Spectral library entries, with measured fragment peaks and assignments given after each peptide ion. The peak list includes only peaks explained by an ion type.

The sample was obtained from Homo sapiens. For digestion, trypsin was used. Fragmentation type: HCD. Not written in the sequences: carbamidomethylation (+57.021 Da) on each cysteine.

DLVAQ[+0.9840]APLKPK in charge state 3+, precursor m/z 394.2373
129.103 19.2 y_1-H2O+
130.087 2.6 y_1-NH3+
141.103 6.5 internal AP-CO
143.118 14.6 internal VA-CO
147.113 4.1 y_1+
169.098 1.8 internal AP
171.113 19.8 internal VA
173.093 14.0 internal AQ[+0.9840]-CO
183.149 4.2 internal PL-CO
201.088 25.0 internal AQ[+0.9840]
201.124 100.0 a_2+
211.145 5.8 internal PL
226.156 4.3 y_2-H2O+
229.119 19.5 b_2+
242.186 3.0 internal LK
244.166 12.3 y_2+
272.125 7.0 internal AQ[+0.9840]A
282.182 5.9 internal APL
291.703 14.0 y_5++
298.141 1.1 internal Q[+0.9840]AP
300.156 8.9 internal VAQ[+0.9840]
327.222 7.1 y_6++
328.188 2.0 b_3+
339.240 18.3 internal PLK
354.251 1.4 y_3-H2O+
371.194 1.5 internal VAQ[+0.9840]A
372.263 6.5 y_3+
391.743 2.1 y_7++
410.279 5.1 internal APLK
411.226 1.4 internal Q[+0.9840]APL
427.262 9.6 y_8++
476.798 5.4 y_9++
485.348 4.0 y_4+
582.399 41.6 y_5+
653.437 23.7 y_6+
782.480 15.3 y_7+
853.518 10.8 y_8+
Reliability: 99%